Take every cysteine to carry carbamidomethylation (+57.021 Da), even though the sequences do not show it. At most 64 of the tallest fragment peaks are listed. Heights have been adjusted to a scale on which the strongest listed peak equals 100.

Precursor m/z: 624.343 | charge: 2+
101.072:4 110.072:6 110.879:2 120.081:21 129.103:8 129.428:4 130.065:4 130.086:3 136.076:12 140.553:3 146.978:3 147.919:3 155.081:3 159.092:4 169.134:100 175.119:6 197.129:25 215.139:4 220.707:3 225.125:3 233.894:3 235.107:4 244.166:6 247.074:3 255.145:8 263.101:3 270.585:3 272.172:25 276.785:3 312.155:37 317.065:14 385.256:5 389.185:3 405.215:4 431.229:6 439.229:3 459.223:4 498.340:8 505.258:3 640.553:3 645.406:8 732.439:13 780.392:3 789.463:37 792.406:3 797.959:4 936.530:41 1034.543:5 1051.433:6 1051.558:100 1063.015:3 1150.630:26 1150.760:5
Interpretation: PVDFGSFLIPR
Match confidence: very strong
Molecular formula: C60H90N14O15 | Calculated mass: 1246.6710 Da | Cleavages seen: 10 of 10 | Neutral mass: 1246.671 Da | Stretches of unproven order: none
Peaks accounted for:
120.08,immonium F
169.13,a2
175.12,y1
197.13,b2
235.11,SF internal
255.15,y2-NH3
263.10,DF internal
272.17,y2
312.16,b3
385.26,y3
405.22,GSFL internal
431.23,a4
459.22,b4
498.34,y4
645.41,y5
732.44,y6
789.46,y7
936.53,y8
1051.56,y9
1150.63,y10

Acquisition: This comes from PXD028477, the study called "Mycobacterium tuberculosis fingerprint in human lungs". The study's record names Homo sapiens and Mycobacterium tuberculosis H37Rv. Sample details: material: exhaled breath condensate; extract: total protein, trypsin digest. The enzyme used for digestion was trypsin. Measured on Q Exactive HF-X.